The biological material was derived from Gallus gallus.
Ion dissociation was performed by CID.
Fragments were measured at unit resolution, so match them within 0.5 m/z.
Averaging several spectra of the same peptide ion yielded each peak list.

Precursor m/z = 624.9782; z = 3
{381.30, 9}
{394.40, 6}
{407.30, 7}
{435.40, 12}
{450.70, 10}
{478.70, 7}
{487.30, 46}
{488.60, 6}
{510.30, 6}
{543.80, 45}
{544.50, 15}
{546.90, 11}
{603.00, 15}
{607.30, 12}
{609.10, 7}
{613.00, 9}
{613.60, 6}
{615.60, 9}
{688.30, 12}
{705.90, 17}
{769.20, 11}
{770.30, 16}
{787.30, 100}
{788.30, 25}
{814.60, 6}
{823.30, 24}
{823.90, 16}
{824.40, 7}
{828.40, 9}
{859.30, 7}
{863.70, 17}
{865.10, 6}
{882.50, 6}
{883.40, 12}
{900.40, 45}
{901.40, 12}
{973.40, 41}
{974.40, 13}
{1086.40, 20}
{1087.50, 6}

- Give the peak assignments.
  m/z 450.70: b8++
m/z 487.30: y7++
m/z 510.30: y4+
m/z 543.80: y8++ or b9++
m/z 607.30: y5-NH3+
m/z 688.30: b6+
m/z 770.30: y6-NH3+ or b7-NH3+
m/z 787.30: y6+
m/z 788.30: y6+ M+1
m/z 823.30: y13++
m/z 828.40: b13++
m/z 863.70: b14++
m/z 882.50: b8-H2O+
m/z 883.40: b8-NH3+
m/z 900.40: b8+
m/z 901.40: b8+ M+1
m/z 973.40: y7+
m/z 974.40: y7+ M+1
m/z 1086.40: y8+ or b9+

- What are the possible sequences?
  {"NLMDTLVIWYNEYAK": 0.99}

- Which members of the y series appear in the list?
  y4, y6, y7 and y13.

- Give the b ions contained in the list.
  b6, b8, b13 and b14.

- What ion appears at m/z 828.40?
  The peak at m/z 828.40 is assigned to b13++, which represents the first 13 residues (NLMDTLVIWYNEY), charge 2+.